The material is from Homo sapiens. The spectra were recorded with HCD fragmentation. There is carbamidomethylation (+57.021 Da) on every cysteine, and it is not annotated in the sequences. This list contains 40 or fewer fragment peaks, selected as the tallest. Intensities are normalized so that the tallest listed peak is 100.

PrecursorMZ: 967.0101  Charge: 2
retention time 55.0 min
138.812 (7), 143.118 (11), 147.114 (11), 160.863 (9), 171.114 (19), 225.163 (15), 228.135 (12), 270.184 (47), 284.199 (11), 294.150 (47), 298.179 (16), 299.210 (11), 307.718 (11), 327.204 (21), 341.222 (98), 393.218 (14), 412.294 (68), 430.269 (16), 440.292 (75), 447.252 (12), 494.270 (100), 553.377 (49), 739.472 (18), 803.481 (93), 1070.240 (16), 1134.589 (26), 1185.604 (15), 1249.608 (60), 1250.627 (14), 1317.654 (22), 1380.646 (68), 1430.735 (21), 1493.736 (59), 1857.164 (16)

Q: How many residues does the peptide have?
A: Residues: 18.

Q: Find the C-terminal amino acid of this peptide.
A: K (lysine).

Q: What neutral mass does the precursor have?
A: By the relation M = (m/z − 1.00728) × 2, M is 1932.006 Da.

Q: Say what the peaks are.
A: 143.118 -> a2+; 147.114 -> y1+; 171.114 -> b2+; 270.184 -> internal VIG; 284.199 -> b3+; 294.150 -> y2+; 341.222 -> b4+; 393.218 -> y3+; 412.294 -> a5+; 430.269 -> y4-CH4SO+; 440.292 -> b5+; 494.270 -> y4+; 553.377 -> b6+; 803.481 -> y7+; 1134.589 -> y10+; 1185.604 -> y11-CH4SO+; 1249.608 -> y11+; 1380.646 -> y12+; 1493.736 -> y13+

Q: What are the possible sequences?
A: AVIGVLMDDTDPLVTVM(ox)K
Certainty: 0.99